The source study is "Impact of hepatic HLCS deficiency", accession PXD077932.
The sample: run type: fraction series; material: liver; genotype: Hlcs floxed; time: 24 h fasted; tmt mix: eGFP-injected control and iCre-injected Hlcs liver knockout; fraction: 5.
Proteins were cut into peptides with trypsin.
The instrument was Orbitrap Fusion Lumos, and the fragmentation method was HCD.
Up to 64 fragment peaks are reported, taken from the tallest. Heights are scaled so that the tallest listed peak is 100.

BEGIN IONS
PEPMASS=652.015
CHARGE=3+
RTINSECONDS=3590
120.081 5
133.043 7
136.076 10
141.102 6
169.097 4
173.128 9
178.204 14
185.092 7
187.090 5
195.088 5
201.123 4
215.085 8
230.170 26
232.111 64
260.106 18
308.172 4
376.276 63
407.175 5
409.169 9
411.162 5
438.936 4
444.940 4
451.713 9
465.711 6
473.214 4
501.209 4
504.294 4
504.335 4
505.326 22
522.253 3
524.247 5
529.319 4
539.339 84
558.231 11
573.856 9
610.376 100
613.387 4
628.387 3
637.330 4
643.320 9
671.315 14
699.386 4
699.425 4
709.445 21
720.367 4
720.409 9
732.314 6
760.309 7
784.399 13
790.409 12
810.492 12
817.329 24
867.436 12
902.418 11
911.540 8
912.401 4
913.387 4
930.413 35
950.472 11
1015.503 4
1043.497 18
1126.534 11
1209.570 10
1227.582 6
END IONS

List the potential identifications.
C[+57.0215]VFSEHGLLTTVAYK[+229.1629]
How sure: almost certain

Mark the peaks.
y3 at 610.376; y2 at 539.339; a2 at 232.111; y1 at 376.276; b8 at 930.413; whole tag at 230.170; b7 at 817.329; y4 at 709.445; b2 at 260.106; b9 at 1043.497; y5 at 810.492; a8 at 902.418; b10-H2O at 1126.534; Imm-Y at 136.076; b7++ at 409.169; internal-TV-CO at 173.128; y6 at 911.540; b6 at 760.309; a1 at 133.043; b11-H2O at 1227.582; b8++ at 465.711; a6 at 732.314; b3 at 407.175; Imm-F at 120.081; internal-HG at 195.088; internal-SEHG at 411.162; internal-HGL at 308.172; internal-TV at 201.123; a9 at 1015.503; internal-FSEH at 501.209; b8-H2O at 912.401; b9++ at 522.253

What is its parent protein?
Glycerol kinase (Gk, Q64516), residues 299 to 313.